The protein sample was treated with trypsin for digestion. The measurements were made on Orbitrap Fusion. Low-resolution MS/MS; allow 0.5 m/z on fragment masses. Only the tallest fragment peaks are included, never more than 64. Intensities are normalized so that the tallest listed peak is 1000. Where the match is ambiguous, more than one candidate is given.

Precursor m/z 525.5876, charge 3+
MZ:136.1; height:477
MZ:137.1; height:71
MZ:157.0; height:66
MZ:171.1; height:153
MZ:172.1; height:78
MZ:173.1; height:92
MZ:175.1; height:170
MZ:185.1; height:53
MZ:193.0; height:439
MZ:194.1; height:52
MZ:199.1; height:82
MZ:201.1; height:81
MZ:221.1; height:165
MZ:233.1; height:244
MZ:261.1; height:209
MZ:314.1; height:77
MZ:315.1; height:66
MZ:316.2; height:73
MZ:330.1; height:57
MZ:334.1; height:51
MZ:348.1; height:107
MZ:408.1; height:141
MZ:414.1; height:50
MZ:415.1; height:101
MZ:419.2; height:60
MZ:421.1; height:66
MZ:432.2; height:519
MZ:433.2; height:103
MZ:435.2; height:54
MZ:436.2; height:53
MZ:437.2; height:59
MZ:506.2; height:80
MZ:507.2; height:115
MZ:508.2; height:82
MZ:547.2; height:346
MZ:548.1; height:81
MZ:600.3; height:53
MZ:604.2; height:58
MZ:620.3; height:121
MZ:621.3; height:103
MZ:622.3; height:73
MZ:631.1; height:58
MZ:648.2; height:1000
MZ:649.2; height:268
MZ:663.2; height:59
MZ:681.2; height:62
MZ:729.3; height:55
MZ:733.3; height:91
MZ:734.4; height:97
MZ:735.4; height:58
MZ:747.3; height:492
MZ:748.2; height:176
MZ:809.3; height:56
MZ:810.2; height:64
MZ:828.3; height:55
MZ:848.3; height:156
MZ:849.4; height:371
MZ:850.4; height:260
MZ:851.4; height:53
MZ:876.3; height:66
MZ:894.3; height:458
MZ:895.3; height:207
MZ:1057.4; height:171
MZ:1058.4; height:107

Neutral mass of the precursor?
Neutral mass: 1573.741 Da; formula: (m/z − 1.00728) × 3.

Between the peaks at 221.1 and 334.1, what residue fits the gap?
Spacing 113.0 -> leucine or isoleucine (L/I), residue mass 113.1.

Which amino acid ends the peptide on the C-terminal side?
R, that is, arginine.

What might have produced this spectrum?
GYLSPYFVTDQER
Confidence: 0.99

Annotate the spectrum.
136.1: Y immonium; 157.0: y1-H2O; 175.1: y1; 193.0: a2; 221.1: b2; 316.2: b3-H2O; 334.1: b3; 414.1: y3-H2O; 415.1: y3-NH3 or b7²⁺; 421.1: b4; 432.2: y3; 433.2: y3 iso1; 547.2: y4; 548.1: y4 iso1; 631.1: y5-NH3; 648.2: y5; 649.2: y5 iso1; 663.2: b6-H2O; 681.2: b6; 729.3: y6-H2O; 747.3: y6; 748.2: y6 iso1; 828.3: b7; 894.3: y7; 895.3: y7 iso1; 1057.4: y8; 1058.4: y8 iso1

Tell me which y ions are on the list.
y1, y3, y4, y5, y6, y7 and y8.

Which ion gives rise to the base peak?
m/z 648.2 is assigned as y5, that is, the last 5 residues (TDQER), charge 1+.

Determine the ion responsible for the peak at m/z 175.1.
What appears at m/z 175.1 is y1, namely the last residue (R), charge 1+.